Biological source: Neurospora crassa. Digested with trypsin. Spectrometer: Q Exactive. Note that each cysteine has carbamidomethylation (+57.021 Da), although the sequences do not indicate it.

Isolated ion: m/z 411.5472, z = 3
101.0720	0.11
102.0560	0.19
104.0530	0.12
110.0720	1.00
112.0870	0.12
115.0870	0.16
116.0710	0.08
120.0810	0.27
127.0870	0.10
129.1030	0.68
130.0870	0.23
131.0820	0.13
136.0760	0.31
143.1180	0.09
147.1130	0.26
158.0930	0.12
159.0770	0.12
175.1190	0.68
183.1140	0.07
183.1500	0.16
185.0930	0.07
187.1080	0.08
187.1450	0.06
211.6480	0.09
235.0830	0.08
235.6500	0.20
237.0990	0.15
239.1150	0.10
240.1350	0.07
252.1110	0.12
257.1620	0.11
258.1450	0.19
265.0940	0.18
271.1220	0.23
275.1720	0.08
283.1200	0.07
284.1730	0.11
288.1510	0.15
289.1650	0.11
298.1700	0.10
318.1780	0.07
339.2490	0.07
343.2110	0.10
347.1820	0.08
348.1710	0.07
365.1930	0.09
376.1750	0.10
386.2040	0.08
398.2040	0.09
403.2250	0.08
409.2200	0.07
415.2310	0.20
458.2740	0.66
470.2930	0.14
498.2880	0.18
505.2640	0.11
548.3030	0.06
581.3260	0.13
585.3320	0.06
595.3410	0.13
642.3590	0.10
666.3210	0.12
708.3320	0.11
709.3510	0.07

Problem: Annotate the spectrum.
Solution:
129.1030,y1-H2O
147.1130,y1
130.0870,y1-NH3
271.1220,b2-NH3
102.0560,immonium E
258.1450,y2-NH3
498.2880,b4
288.1510,b2
470.2930,a4
581.3260,b5-H2O
104.0530,immonium M
112.0870,immonium R-NH3
101.0720,immonium Q
257.1620,y2-H2O
505.2640,y4
275.1720,y2
386.2040,y3-H2O

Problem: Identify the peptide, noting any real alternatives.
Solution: MRPLTETEQK
Posterior probability: 99%

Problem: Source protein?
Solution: 60S ribosome subunit biogenesis protein NIP7 (NCU00105, Q7RYM3), residues 1 to 10.

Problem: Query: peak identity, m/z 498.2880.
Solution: m/z 498.2880 is labelled b4, which refers to the first 4 residues (MRPL), charge 1+.